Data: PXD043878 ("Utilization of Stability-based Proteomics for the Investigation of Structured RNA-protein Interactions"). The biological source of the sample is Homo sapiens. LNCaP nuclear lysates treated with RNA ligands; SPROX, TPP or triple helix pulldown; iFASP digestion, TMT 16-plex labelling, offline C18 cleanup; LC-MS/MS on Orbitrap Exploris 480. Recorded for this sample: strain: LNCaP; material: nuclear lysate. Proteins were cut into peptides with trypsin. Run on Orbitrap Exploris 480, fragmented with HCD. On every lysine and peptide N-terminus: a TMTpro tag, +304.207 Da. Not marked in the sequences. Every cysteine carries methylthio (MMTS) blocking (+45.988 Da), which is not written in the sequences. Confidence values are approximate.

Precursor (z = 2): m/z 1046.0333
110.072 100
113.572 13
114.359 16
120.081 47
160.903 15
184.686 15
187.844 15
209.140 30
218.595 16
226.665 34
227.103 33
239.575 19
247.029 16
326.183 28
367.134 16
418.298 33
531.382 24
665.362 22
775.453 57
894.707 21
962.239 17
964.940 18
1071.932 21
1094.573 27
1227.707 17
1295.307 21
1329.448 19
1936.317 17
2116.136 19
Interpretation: LLEDFGDGGAFPEIHVA
Estimated confidence: 90%
Molecular formula: C90[13C]7H144N20[15N]2O29; Calculated mass: 2090.0645 Da; Precursor mass error: -6.0 ppm; Share of listed intensity explained: 50%; Bond coverage: 6 of 16; Source protein: SNW domain-containing protein 1 (SNW1, Q13573); Residues: 54-70; Protein's organism: Homo sapiens; Neutral mass: 2090.052 Da; Specificity: one end was not made by the enzyme; Residues whose order the peaks leave open: E3-D4, F5-D7, G8-F11, P12-I14, H15-A17
Fragment annotation:
ion	m/z
y3	326.183
y6	665.362
b1	418.298
b2	531.382
b4	775.453
b7	1094.573
internal PE	227.103
immonium H	110.072
immonium F	120.081